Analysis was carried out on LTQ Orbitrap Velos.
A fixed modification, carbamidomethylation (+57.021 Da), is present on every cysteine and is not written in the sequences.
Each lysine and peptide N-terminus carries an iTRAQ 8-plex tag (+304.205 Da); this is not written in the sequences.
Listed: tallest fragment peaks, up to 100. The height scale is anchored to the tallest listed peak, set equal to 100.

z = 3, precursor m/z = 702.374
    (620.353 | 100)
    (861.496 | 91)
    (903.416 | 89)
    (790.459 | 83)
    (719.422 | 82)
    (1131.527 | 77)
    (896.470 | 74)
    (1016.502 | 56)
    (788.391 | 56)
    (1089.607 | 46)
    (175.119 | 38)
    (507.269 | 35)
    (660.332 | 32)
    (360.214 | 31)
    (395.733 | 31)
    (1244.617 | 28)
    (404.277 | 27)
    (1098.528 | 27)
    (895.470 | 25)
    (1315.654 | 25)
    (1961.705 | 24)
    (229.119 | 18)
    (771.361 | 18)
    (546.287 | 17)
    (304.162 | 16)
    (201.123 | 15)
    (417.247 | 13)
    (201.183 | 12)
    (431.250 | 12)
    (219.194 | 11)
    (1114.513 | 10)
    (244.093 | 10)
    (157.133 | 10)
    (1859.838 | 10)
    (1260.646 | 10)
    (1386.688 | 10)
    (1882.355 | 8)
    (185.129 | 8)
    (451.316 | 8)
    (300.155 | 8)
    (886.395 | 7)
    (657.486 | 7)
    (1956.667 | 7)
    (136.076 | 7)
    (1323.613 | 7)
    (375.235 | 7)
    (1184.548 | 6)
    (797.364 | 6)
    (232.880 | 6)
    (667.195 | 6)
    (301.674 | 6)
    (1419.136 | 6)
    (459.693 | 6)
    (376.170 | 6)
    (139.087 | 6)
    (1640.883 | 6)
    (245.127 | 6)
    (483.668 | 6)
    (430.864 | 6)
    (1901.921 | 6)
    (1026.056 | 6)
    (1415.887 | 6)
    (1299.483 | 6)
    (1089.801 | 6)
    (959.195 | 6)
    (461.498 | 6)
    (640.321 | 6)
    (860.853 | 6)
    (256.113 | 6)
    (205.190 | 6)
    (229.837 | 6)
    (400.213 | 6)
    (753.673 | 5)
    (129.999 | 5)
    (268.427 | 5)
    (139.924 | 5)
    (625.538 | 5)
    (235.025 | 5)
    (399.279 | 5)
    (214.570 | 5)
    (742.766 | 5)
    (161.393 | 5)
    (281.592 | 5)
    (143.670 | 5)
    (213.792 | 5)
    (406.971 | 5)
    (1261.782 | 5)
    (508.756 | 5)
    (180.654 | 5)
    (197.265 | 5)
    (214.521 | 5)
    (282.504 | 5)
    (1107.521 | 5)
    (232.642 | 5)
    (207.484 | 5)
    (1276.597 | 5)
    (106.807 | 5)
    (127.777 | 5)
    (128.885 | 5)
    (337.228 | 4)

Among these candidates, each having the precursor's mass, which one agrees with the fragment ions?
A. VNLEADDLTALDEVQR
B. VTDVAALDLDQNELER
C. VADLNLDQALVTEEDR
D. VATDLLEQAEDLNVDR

B (VTDVAALDLDQNELER).

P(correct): 99%
Identified fragments: b(3) 620.353 | b(6) 861.496 | y(7) 903.416 | b(5) 790.459 | b(4) 719.422 | y(9) 1131.527 | y(8) 1016.502 | y(6) 788.391 | b(8) 1089.607 | y(1) 175.119 | y(5) 660.332 | y(10) 1244.617 | b(1) 404.277 | y(11) 1315.654 | int LD 229.119 | y(6)-NH3 771.361 | y(4) 546.287 | y(2) 304.162 | int LD-CO 201.123 | y(3) 417.247 | y(9)-NH3 1114.513 | int DQ 244.093 | int AL-CO 157.133 | y(12) 1386.688 | int AL 185.129 | int ALD 300.155 | y(7)-NH3 886.395 | y(3)-NH3 400.213 | y(8)++ 508.756